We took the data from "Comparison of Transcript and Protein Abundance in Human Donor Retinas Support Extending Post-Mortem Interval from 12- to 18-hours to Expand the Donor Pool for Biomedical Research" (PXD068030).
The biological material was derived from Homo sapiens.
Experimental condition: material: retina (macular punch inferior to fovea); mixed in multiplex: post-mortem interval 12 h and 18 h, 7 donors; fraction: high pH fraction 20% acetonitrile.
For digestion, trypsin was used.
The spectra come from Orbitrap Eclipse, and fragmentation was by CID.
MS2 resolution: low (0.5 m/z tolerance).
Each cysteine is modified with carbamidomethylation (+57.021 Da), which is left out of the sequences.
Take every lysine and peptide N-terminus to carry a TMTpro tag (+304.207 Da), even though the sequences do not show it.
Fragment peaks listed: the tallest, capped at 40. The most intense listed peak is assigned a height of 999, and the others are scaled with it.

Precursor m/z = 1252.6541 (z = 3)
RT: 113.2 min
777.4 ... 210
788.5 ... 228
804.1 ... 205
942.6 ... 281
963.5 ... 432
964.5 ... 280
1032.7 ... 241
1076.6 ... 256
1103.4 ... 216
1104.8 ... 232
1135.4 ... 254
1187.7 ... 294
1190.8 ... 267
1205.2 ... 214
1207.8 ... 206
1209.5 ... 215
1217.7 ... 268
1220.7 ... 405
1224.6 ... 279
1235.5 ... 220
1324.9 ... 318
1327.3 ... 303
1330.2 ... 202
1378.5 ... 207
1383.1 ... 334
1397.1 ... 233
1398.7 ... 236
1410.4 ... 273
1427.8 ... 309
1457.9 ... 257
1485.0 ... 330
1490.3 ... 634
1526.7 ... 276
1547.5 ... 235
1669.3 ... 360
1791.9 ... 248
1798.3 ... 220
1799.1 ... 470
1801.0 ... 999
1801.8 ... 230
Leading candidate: DLEDADLLIQLEAFEEAKAEDEEELLR picked at isotope +1 (confidence 75%); else something else (confidence 25%)
Precursor neutral mass: 3754.940 Da (M+1 peak)
Assignments: 777.4 -> b4, 788.5 -> y6, 804.1 -> y11^2, 963.5 -> b6, 964.5 -> b6 iso1, 1032.7 -> y8, 1076.6 -> b7, 1103.4 -> y9, 1397.1 -> y21^2, 1490.3 -> y23^2, 1547.5 -> y24^2